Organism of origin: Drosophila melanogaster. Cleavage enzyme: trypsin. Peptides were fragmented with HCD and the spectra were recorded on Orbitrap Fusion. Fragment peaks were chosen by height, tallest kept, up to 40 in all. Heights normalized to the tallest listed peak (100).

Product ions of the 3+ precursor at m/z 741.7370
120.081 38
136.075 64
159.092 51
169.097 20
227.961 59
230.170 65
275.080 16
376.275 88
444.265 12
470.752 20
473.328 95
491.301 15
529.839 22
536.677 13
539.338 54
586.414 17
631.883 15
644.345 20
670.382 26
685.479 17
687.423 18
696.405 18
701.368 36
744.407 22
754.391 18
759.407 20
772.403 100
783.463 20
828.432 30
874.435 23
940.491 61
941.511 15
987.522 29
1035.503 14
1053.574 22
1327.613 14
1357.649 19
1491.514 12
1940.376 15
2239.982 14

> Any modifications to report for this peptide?
Yes: a TMT 6/10/11-plex tag on the N-terminus, carbamidomethylation on C12 and a TMT 6/10/11-plex tag on K16.

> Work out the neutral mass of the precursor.
In daltons, 2222.189, from (m/z − 1.00728) × 3.

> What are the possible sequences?
[TMT6plex]-VDAEGAPALLNC[Carbamidomethyl]LMYK[TMT6plex]
Assignment confidence: confident, 99%

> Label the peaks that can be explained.
772.403 → b6
376.275 → y1
230.170 → tag ion
136.075 → Imm-Y
940.491 → b8
539.338 → y2
701.368 → b5
670.382 → y3
744.407 → a6
1053.574 → b9
783.463 → y4
169.097 → internal AP
644.345 → b4
754.391 → b6-H2O
275.080 → internal NC[Carbamidomethyl]
444.265 → b2

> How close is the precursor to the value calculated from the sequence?
m/z calculated: 741.7354. Resulting error: +2.1 ppm.

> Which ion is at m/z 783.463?
What appears at m/z 783.463 is y4, namely the last 4 residues (LMYK), charge 1+.

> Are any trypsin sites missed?
Missed sites: 0.